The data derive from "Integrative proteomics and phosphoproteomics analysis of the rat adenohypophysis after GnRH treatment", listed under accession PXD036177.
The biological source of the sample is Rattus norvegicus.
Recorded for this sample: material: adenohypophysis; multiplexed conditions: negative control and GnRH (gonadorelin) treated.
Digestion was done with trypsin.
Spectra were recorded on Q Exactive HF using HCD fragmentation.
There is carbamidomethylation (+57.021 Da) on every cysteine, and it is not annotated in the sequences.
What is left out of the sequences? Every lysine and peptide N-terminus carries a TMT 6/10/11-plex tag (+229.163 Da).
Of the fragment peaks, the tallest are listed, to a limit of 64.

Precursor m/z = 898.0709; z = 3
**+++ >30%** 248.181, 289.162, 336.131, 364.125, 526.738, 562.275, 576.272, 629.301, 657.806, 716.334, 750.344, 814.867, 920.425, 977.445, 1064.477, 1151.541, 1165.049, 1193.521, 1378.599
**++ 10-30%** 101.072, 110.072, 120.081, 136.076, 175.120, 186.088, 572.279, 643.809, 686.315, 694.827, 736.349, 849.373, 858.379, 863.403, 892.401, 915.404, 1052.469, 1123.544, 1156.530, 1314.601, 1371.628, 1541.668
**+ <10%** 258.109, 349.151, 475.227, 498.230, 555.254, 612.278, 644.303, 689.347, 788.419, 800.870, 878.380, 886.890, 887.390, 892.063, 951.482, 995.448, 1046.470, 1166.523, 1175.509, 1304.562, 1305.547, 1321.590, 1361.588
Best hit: Q[Ammonia-loss]DHPSSMGVYGQESGGFSGPGENR (65%) or anything else (35%)
Peak labels: 101.072 (imm Q); 110.072 (imm H); 120.081 (imm F); 136.076 (imm Y); 175.120 (y1); 186.088 (int(GQ)); 258.109 (int(QE)); 289.162 (y2); 349.151 (int(YGQ)); 475.227 (y4); 498.230 (b7++); 526.738 (b8++); 555.254 (y5-NH3); 572.279 (y5); 576.272 (b9++); 612.278 (y6-NH3); 629.301 (y6); 657.806 (b10++); 686.315 (b11++); 716.334 (y7); 750.344 (b12++); 814.867 (b13++); 858.379 (b14++); 863.403 (y8); 878.380 (b15-NH3++); 886.890 (b15++); 887.390 (b15++ iso1); 892.063 (prec-H2O+++); 892.401 (prec-NH3+++); 915.404 (b16++); 920.425 (y9); 977.445 (y10); 995.448 (b7); 1046.470 (y11-H2O); 1052.469 (b8); 1064.477 (y11); 1123.544 (a9); 1151.541 (b9); 1175.509 (y12-H2O); 1193.521 (y12); 1304.562 (y13-NH3); 1314.601 (b10); 1321.590 (y13); 1371.628 (b11); 1378.599 (y14); 1541.668 (y15)